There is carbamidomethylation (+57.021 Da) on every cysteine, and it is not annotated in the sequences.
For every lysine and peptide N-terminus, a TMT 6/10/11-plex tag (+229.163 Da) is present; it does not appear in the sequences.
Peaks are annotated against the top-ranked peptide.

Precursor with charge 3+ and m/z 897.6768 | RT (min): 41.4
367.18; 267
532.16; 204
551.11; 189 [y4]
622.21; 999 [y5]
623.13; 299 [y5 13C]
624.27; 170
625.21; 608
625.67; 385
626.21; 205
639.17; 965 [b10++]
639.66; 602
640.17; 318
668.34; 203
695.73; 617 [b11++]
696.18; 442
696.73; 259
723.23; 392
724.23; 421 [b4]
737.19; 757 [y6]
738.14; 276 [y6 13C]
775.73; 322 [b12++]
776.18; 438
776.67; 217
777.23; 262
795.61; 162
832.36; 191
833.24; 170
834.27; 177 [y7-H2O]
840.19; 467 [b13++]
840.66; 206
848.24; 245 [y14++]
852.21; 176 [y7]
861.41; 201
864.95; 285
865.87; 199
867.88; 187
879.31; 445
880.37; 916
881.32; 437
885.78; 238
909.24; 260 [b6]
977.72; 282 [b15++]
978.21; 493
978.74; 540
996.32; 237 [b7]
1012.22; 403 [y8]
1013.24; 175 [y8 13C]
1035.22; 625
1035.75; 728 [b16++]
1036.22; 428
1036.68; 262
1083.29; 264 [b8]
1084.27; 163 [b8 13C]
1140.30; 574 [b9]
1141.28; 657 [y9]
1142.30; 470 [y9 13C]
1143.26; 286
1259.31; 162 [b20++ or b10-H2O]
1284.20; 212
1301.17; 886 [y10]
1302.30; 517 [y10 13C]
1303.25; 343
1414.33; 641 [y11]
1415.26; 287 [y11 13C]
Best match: CSCSGQSSGHLCECDDASCER (confidence 99%)
PTMs: only the fixed ones; Backbone bonds with an ion: 13 of 20; Species: Homo sapiens; Observed mass: 2690.009 Da

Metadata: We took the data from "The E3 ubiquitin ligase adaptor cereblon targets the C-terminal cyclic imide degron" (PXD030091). The study's record names Homo sapiens and Bos taurus. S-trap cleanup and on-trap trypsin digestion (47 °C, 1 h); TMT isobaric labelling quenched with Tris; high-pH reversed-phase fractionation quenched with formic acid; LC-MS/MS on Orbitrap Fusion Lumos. Sample details: strain: MM.1S; material: cells. Proteins were subjected to digestion with trypsin. Precursors were fragmented using CID; instrument: Orbitrap Fusion Lumos. MS2 resolution: low (0.5 m/z tolerance).